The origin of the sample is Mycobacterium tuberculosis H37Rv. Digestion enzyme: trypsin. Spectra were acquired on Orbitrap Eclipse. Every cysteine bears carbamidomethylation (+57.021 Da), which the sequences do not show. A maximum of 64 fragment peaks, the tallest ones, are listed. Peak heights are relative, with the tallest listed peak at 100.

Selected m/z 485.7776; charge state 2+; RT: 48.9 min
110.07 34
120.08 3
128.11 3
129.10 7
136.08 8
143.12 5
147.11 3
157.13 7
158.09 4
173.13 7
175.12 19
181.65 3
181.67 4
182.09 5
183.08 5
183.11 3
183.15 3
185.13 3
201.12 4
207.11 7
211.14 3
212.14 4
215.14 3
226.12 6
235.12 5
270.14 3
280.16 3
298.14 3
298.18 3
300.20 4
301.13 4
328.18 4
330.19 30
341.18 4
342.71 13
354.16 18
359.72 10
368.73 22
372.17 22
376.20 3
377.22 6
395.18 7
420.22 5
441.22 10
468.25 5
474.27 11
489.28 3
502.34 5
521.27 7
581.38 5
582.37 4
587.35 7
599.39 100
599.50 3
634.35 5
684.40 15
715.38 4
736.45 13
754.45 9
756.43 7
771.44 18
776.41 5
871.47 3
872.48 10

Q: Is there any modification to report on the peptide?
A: None to report.

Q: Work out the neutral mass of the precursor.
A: From (m/z − 1.00728) × 2 we get 969.541 Da.

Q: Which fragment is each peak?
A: 175.12 -> y(1) +R, 502.34 -> y(4) +TLL, 599.39 -> y(5) +P, 300.20 -> y(5)++, 736.45 -> y(6) +H, 368.73 -> y(6)++, 372.17 -> b(3) +AYH, 158.09 -> y(1)-NH3, 581.38 -> y(5)-H2O, 582.37 -> y(5)-NH3, 359.72 -> y(6)-H2O++, 354.16 -> b(3)-H2O, 207.11 -> a(2), 215.14 -> TL internal, 235.12 -> HP internal, 301.13 -> YH internal, 110.07 -> immonium H, 136.08 -> immonium Y

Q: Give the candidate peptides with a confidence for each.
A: AYHPTLLR
ID confidence: 98%
Further peaks fit a co-eluting peptide: VTSPLVAER/2 at m/z 486.28, with 201.12 -> b(2), 474.27 -> y(4), 587.35 -> y(5), 684.40 -> y(6), 771.44 -> y(7)